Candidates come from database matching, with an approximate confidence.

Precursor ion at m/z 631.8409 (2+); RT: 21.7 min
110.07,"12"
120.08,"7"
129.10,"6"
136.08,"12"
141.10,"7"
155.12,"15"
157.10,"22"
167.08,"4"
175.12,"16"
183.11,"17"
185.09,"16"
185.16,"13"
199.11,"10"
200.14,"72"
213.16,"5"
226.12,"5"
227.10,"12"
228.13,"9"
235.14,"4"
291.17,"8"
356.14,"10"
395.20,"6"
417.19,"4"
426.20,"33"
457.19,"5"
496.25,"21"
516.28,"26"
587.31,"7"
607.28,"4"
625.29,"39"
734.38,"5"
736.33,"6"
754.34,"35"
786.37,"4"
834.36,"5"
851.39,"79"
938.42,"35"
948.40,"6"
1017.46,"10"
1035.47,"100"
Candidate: VLNTTFAPQSGK
Probability: 85%
Lower-ranked matches: none of these (15%)
Precursor error: +0.5 ppm
Explained intensity: 11%
Source protein: Voltage-dependent anion-selective channel protein 3 (O3P69_020226, A0AAW0TLF0)
Position in protein: 97-108
Species: Scylla paramamosain
Observed mass: 1261.667 Da
Stretches of unproven order: V1-L2, N3-T5, P8-Q9, S10-K12
Annotation:
291.17 y3 +SGK
516.28 y5 +PQ
587.31 y6 +A
734.38 y7 +F
213.16 b2 +VL
129.10 y1-18
185.16 a2
120.08 immonium F

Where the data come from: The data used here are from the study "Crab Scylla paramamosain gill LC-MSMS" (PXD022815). The material is from Scylla paramamosain. Enzymatic digestion was performed using trypsin. Spectra from Orbitrap Fusion Lumos, fragmentation method HCD.